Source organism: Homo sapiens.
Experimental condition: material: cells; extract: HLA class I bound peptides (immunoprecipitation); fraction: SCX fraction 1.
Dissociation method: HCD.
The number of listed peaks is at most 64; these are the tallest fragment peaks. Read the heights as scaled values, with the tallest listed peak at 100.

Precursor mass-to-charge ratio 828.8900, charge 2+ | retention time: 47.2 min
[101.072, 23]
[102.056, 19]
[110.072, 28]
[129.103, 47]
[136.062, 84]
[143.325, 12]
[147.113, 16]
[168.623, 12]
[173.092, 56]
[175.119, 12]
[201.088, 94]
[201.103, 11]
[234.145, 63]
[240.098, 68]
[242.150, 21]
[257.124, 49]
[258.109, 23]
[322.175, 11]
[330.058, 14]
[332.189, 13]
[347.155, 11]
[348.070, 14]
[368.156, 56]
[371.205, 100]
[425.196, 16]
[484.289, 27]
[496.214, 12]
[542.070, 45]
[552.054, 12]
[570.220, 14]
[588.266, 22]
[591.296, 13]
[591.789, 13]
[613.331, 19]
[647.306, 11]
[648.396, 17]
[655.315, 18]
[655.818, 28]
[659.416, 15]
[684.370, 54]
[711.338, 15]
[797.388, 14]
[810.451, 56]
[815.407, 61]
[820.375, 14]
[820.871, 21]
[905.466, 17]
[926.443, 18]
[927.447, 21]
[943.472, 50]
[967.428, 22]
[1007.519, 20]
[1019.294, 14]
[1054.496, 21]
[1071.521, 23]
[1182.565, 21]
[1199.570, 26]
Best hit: AQ(deam)EQQQQMAELHSK (prob. 98%)
Molecular formula: C67H109N21O26S | Mass error: +4.9 ppm | Share of listed intensity explained: 63% | Protein match: Ribosome-binding protein 1 (RRBP1, Q9P2E9) | Location: 908-921 | Precursor neutral mass: 1655.765 Da | Stretches of unproven order: A1-Q2, E3-Q4
Ion assignments:
101.07: imm(Q)
102.06: imm(E)
110.07: imm(H)
129.10: y1-H2O
147.11: y1
173.09: a2
201.09: b2
234.15: y2
240.10: internal-EQ-H2O
257.12: internal-QQ
258.11: internal-EQ
371.21: y3
484.29: y4
591.30: y10-H2O 2+
591.79: y10-NH3 2+
613.33: y5
655.32: y11-H2O 2+
655.82: y11-NH3 2+
684.37: y6
797.39: y7-H2O
815.41: y7
820.38: prec-NH3 2+
820.87: prec-NH3 2+ 13C
926.44: y8-NH3
943.47: y8
1054.50: y9-NH3
1071.52: y9
1182.57: y10-NH3
1199.57: y10